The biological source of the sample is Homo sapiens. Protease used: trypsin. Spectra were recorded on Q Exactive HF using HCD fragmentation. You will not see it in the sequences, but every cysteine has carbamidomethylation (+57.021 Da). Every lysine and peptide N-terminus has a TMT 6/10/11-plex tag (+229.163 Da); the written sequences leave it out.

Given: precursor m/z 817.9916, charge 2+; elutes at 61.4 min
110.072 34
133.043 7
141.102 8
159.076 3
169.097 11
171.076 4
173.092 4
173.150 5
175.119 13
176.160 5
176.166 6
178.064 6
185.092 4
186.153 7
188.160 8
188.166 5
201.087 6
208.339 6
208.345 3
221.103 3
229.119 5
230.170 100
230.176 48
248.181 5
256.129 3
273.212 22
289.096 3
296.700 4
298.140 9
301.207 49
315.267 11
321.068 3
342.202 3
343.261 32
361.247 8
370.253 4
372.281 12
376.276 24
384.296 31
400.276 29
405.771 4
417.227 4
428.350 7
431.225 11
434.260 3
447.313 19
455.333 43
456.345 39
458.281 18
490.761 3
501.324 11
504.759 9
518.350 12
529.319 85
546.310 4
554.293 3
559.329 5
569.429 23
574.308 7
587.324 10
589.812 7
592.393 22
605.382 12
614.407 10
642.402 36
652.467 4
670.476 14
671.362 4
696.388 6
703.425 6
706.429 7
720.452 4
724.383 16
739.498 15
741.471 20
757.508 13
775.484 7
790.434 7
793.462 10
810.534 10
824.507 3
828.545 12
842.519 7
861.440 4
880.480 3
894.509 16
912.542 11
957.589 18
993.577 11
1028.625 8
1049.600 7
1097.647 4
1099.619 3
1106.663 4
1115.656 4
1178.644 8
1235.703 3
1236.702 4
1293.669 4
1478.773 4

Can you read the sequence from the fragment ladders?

The neutral mass of the precursor (m/z 817.9916, 2+) is 1633.969 Da.

y series read C-terminus first; origin at water plus a proton (19.018):
y1 376.276: +357.258 = K(+229.16)
y2 447.313: +71.037 = A
y3 518.350: +71.037 = A
y4 605.382: +87.032 = S
y5 706.429: +101.047 = T
y6 793.462: +87.033 = S
y7 894.509: +101.047 = T
y8 993.577: +99.068 = V
y9 1106.663: +113.086 = L/I
y10 1235.703: +129.040 = E
Intact peptide (MH+) less the final y ion: 399.27 = possibly A + V, or G + L/I, after taking off the terminal +229.16

b series, N-terminal end first, starting from the mass of a proton (1.007):
b1 301.207: +300.200 = A with the terminal +229.16
b2 400.276: +99.069 = V
b3 529.319: +129.043 = E
b4 642.402: +113.083 = L/I
b5 741.471: +99.069 = V
b6 842.519: +101.048 = T

So the match is AVEIVTSTSAAK, and its mass works out to 1633.966 Da. The ladders do not distinguish L from I.

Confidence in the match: 99%
Labelled peaks: 230.170: cleaved tag, 273.212: a1, 301.207: b1, 342.202: int(VEI), 372.281: a2, 376.276: y1, 400.276: b2, 447.313: y2, 501.324: a3, 518.350: y3, 529.319: b3, 605.382: y4, 614.407: a4, 642.402: b4, 706.429: y5, 741.471: b5, 793.462: y6, 824.507: b6-H2O, 842.519: b6, 894.509: y7, 993.577: y8, 1099.619: b9-H2O, 1106.663: y9, 1235.703: y10, 1236.702: y10 isotope